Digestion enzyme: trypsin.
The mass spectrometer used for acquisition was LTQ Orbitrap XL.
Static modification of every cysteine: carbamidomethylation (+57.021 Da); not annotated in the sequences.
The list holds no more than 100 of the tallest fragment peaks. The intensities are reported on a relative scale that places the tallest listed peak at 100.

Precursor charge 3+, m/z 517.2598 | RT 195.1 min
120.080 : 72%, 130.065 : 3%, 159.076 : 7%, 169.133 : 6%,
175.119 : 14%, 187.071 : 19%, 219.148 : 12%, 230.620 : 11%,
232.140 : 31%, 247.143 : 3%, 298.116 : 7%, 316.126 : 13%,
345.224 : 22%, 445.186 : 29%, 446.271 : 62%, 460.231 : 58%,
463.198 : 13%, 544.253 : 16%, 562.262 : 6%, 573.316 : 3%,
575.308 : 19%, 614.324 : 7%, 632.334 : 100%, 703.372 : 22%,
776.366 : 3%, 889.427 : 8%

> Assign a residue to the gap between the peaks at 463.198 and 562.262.
The two peaks differ by 99.064; this matches valine (V), residue mass 99.068.

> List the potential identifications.
- EWFVVDAAGQ[Deamidated]TLGR: 99%

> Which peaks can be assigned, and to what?
120.080 immonium F | 159.076 int(DA-28) | 175.119 y1 | 187.071 int(DA) | 219.148 int(FV-28) | 232.140 y2 | 247.143 int(FV) | 298.116 b2-18 | 316.126 b2 | 345.224 y3 | 445.186 b3-18 | 446.271 y4 | 463.198 b3 | 544.253 b4-18 | 562.262 b4 | 575.308 y5 | 614.324 y6-18 | 632.334 y6 | 703.372 y7 | 776.366 b6 | 889.427 y9

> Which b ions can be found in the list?
b2, b3, b4 and b6.

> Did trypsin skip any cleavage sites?
No.

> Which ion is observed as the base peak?
The identity of the m/z 632.334 peak is y6: the last 6 residues (GQTLGR), charge 1+.

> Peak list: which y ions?
y1, y2, y3, y4, y5, y6, y7 and y9.